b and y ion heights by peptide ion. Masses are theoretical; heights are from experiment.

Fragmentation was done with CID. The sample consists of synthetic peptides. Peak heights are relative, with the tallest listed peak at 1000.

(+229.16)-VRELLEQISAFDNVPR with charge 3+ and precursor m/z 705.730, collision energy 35
272.1717; 60 y(2)
307.6948; 40 b(3)(2+)
364.2368; 30 b(4)(2+)
371.2401; 20 y(3)
420.7789; 80 b(5)(2+)
485.2831; 1000 y(4)
549.3295; 810 b(7)(2+)
600.3100; 100 y(5)
605.8715; 300 b(8)(2+)
614.3823; 10 b(3)
649.3875; 220 b(9)(2+)
684.9061; 210 b(10)(2+)
694.8621; 10 y(12)(2+)
727.4664; 20 b(4)
747.3784; 220 y(6)
758.4402; 90 b(11)(2+)
815.9254; 610 y(14)(2+)
818.4155; 210 y(7)
840.5505; 50 b(5)
872.9752; 160 b(13)(2+)
905.4476; 560 y(8)
922.5094; 90 b(14)(2+)
969.5930; 80 b(6)
971.0358; 60 b(15)(2+)
1018.5316; 130 y(9)
1097.6516; 110 b(7)
1146.5902; 80 y(10)
1210.7357; 40 b(8)
1275.6328; 10 y(11)
1368.8048; 10 b(10)

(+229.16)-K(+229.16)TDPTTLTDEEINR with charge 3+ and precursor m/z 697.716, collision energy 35
330.6692; 10 y(5)(2+)
344.7415; 10 b(2)(2+)
402.2459; 1000 y(3)
501.3052; 20 b(5)(2+)
531.2885; 30 y(4)
551.8290; 20 b(6)(2+)
608.3711; 20 b(7)(2+)
658.8950; 20 b(8)(2+)
660.3311; 80 y(5)
716.4084; 70 b(9)(2+)
775.3581; 20 y(6)
780.9297; 40 b(10)(2+)
803.5027; 30 b(3)
845.4510; 70 b(11)(2+)
876.4058; 30 y(7)
959.0145; 20 b(13)(2+)
989.4898; 10 y(8)
1090.5375; 10 y(9)
1288.6379; 280 y(11)

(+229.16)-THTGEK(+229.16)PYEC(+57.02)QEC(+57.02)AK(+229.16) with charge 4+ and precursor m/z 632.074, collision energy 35
285.1659; 20 b(3)(2+)
304.1754; 120 y(3)(2+)
313.6766; 20 b(4)(2+)
331.2179; 20 b(1)
368.6967; 20 y(4)(2+)
371.5536; 50 b(6)(3+)
376.2757; 460 y(1)
378.1979; 80 b(5)(2+)
403.9046; 20 b(7)(3+)
432.7260; 10 y(5)(2+)
447.3128; 660 y(2)
458.2590; 70 b(8)(3+)
468.2768; 80 b(2)
501.2732; 250 b(9)(3+)
512.7413; 80 y(6)(2+)
554.6168; 320 b(10)(3+)
556.8268; 1000 b(6)(2+)
569.3245; 60 b(3)
577.2626; 30 y(7)(2+)
597.3030; 980 b(11)(3+)
605.3532; 80 b(7)(2+)
607.3435; 880 y(3)
626.3459; 10 b(4)
640.3171; 520 b(12)(3+)
658.7943; 20 y(8)(2+)
686.8849; 680 b(8)(2+)
693.6607; 960 b(13)(3+)
707.3206; 250 y(9)(2+)
717.3397; 340 b(14)(3+)
732.3590; 10 y(14)(3+)
736.3861; 350 y(4)
751.4062; 520 b(9)(2+)
755.3885; 60 b(5)
831.4215; 270 b(10)(2+)
864.4446; 40 y(5)
885.9496; 30 y(10)(2+)
895.4508; 360 b(11)(2+)
950.4709; 30 y(11)(2+)
959.9721; 300 b(12)(2+)
978.9816; 20 y(12)(2+)
1024.4753; 20 y(6)

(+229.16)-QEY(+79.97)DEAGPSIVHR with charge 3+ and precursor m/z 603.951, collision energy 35
175.1190; 100 y(1)
206.1268; 20 y(3)(2+)
262.6688; 20 y(4)(2+)
312.1779; 200 y(2)
354.7112; 850 y(6)(2+)
358.2288; 140 b(1)
383.2219; 1000 y(7)(2+)
411.2463; 590 y(3)
418.7405; 600 y(8)(2+)
483.2618; 290 y(9)(2+)
487.2714; 320 b(2)
524.3303; 440 y(4)
540.7753; 220 y(10)(2+)
611.3624; 330 y(5)
662.2901; 100 y(11)(2+)
708.4152; 890 y(6)
730.3010; 300 b(3)
765.4366; 710 y(7)
818.3663; 520 b(12)(2+)
836.4737; 80 y(8)
845.3280; 550 b(4)
965.5163; 30 y(9)
974.3705; 720 b(5)
1045.4077; 670 b(6)
1102.4292; 420 b(7)
1498.6664; 20 b(11)

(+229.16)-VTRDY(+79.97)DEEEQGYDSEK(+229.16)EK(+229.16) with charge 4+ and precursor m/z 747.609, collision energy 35
293.6974; 20 b(3)(2+)
329.2386; 60 b(1)
331.2111; 10 y(4)(3+)
351.2108; 130 b(4)(2+)
360.2218; 10 y(5)(3+)
376.2757; 180 y(1)
430.2863; 60 b(2)
431.7917; 160 y(3)(2+)
472.7256; 70 b(5)(2+)
496.3130; 60 y(4)(2+)
505.3183; 110 y(2)
514.6119; 20 y(9)(3+)
530.2391; 860 b(6)(2+)
539.8290; 820 y(5)(2+)
557.6261; 30 y(10)(3+)
586.3874; 70 b(3)
594.7604; 180 b(7)(2+)
597.3425; 160 y(6)(2+)
600.6403; 50 y(11)(3+)
643.6545; 40 y(12)(3+)
659.2817; 330 b(8)(2+)
678.8742; 170 y(7)(2+)
681.9968; 70 y(13)(3+)
701.4144; 130 b(4)
707.3849; 530 y(8)(2+)
723.8030; 1000 b(9)(2+)
763.0067; 250 y(14)(3+)
771.4142; 120 y(9)(2+)
787.8323; 170 b(10)(2+)
801.3490; 10 y(15)(3+)
816.3430; 160 b(11)(2+)
828.3720; 70 b(16)(3+)
835.9355; 240 y(10)(2+)
853.3827; 30 y(16)(3+)
862.5762; 60 y(3)
871.3862; 70 b(17)(3+)
887.0652; 60 y(17)(3+)
897.8747; 80 b(12)(2+)
900.4568; 130 y(11)(2+)
944.4440; 500 b(5)
955.3882; 690 b(13)(2+)
964.9781; 500 y(12)(2+)
991.6188; 30 y(4)
998.9042; 30 b(14)(2+)
1022.4916; 50 y(13)(2+)
1059.4709; 100 b(6)
1063.4254; 20 b(15)(2+)
1078.6509; 20 y(5)
1144.0063; 60 y(14)(2+)
1188.5135; 30 b(7)
1193.6777; 30 y(6)
1201.5199; 40 y(15)(2+)
1317.5562; 30 b(8)
1330.0942; 10 y(17)(2+)
1446.5988; 20 b(9)

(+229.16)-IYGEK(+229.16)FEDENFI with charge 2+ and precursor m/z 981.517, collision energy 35
343.2543; 40 b(1)
506.3176; 30 b(2)
563.3391; 20 b(3)
598.8576; 40 b(6)(2+)
663.3789; 160 b(7)(2+)
692.3817; 70 b(4)
720.8924; 1000 b(8)(2+)
785.4137; 260 b(9)(2+)
842.4351; 630 b(10)(2+)
915.9694; 630 b(11)(2+)
1049.6395; 30 b(5)
1196.7080; 30 b(6)
1270.6517; 50 y(8)
1325.7506; 30 b(7)
1440.7775; 20 b(8)
1456.7157; 50 y(10)
1569.8201; 10 b(9)
1619.7791; 80 y(11)

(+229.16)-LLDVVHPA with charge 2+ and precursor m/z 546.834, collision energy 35
187.1077; 220 y(2)
324.1666; 60 y(3)
343.2543; 10 b(1)
453.7841; 1000 b(6)(2+)
456.3383; 10 b(2)
502.3105; 50 b(7)(2+)
522.3035; 180 y(5)
571.3653; 320 b(3)
670.4337; 110 b(4)
769.5021; 760 b(5)
906.5610; 540 b(6)

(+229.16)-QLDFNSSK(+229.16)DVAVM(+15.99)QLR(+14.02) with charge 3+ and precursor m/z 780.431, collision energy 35
302.2187; 10 y(2)
358.2288; 90 b(1)
430.2773; 20 y(3)
471.3128; 70 b(2)
577.3126; 30 y(4)
586.3398; 610 b(3)
659.8893; 30 y(9)(2+)
676.3810; 50 y(5)
689.8902; 170 b(8)(2+)
703.4053; 70 y(10)(2+)
733.4082; 60 b(4)
746.9214; 80 y(11)(2+)
747.4182; 1000 y(6)
796.9379; 160 b(10)(2+)
803.9429; 30 y(12)(2+)
832.4564; 280 b(11)(2+)
846.4866; 300 y(7)
847.4511; 140 b(5)
877.4771; 650 y(13)(2+)
881.9906; 310 b(12)(2+)
934.4832; 100 b(6)
955.5083; 80 b(13)(2+)
961.5135; 40 y(8)
991.5325; 170 y(15)(2+)
1019.5376; 110 b(14)(2+)
1021.5152; 30 b(7)
1076.0796; 200 b(15)(2+)
1405.8035; 20 y(10)

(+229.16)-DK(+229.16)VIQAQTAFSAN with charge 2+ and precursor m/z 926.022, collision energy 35
345.1971; 90 b(1)
438.1983; 10 y(4)
509.2354; 10 y(5)
557.3552; 70 b(6)(2+)
610.2831; 10 y(6)
621.3845; 310 b(7)(2+)
671.9084; 390 b(8)(2+)
702.4550; 30 b(2)
707.4269; 920 b(9)(2+)
738.3417; 20 y(7)
753.9275; 10 y(12)(2+)
780.9611; 1000 b(10)(2+)
801.5234; 90 b(3)
809.3788; 20 y(8)
824.4772; 560 b(11)(2+)
859.9957; 280 b(12)(2+)
914.6075; 70 b(4)
1042.6661; 120 b(5)
1050.5215; 10 y(10)
1113.7032; 80 b(6)
1241.7618; 100 b(7)
1342.8094; 50 b(8)
1413.8466; 40 b(9)
1506.8478; 40 y(12)

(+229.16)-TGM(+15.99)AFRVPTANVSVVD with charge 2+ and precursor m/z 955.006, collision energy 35
696.3688; 171 b(11)(2+)
745.9030; 229 b(12)(2+)
789.9009; 543 y(15)(2+)
838.9532; 514 b(14)(2+)
888.4874; 1000 b(15)(2+)
901.4625; 114 y(9)
909.4814; 57 b(6)
1008.5498; 86 b(7)
1156.6321; 29 y(11)
1374.7375; 29 y(13)